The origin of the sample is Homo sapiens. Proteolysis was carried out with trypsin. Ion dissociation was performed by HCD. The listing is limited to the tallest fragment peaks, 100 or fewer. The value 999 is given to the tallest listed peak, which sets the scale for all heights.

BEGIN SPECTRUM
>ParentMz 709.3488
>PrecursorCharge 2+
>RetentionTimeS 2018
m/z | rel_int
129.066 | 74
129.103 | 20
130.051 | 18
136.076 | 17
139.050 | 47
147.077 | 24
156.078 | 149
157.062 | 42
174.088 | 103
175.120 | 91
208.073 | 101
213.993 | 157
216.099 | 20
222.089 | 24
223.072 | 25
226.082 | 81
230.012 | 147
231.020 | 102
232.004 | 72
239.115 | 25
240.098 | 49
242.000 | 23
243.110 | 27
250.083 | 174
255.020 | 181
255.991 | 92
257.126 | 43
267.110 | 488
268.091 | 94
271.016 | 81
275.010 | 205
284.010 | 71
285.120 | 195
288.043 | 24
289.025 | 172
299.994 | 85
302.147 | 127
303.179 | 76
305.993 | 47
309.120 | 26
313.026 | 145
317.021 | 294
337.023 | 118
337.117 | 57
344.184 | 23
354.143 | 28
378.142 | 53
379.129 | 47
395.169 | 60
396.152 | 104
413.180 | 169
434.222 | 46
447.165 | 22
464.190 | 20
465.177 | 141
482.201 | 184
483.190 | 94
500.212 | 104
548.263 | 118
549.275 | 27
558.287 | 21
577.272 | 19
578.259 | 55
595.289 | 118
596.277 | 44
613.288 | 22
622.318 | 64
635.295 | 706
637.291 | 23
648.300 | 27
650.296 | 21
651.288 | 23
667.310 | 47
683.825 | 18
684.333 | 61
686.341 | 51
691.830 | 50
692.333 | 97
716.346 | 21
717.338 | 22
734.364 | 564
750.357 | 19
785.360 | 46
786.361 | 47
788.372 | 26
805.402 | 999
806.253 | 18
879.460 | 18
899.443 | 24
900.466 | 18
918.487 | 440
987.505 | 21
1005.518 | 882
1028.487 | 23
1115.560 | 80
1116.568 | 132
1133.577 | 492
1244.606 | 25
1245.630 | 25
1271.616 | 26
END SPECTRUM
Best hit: [+42.0106]-NQQSLAVSNMGAR (near certain)
Modifications: acetylation on the N-terminus; Precursor error: +3.6 ppm; Matched intensity: 60%; From protein: Tyrosine-protein phosphatase non-receptor type 9 (PTPN9, P43378); Precursor neutral mass: 1416.683 Da; Stretches of unproven order: G11-A12
Peak identities: {"129.066": "a(1)", "157.062": "b(1)", "175.120": "y(1)", "216.099": "int. QS", "257.126": "a(2)", "267.110": "b(2)-H2O", "268.091": "b(2)-NH3", "285.120": "b(2)", "303.179": "y(3)", "395.169": "b(3)-H2O", "396.152": "b(3)-NH3", "413.180": "b(3)", "434.222": "y(4)", "482.201": "b(4)-H2O", "483.190": "b(4)-NH3", "500.212": "b(4)", "548.263": "y(5)", "558.287": "y(11)-H2O++", "595.289": "b(5)-H2O", "622.318": "y(12)-H2O++", "635.295": "y(6)", "667.310": "b(6)-NH3", "684.333": "b(6)", "717.338": "y(7)-NH3", "734.364": "y(7)", "788.372": "y(8)-NH3", "805.402": "y(8)", "918.487": "y(9)", "987.505": "y(10)-H2O", "1005.518": "y(10)", "1115.560": "y(11)-H2O", "1133.577": "y(11)", "1244.606": "y(12)-NH3"}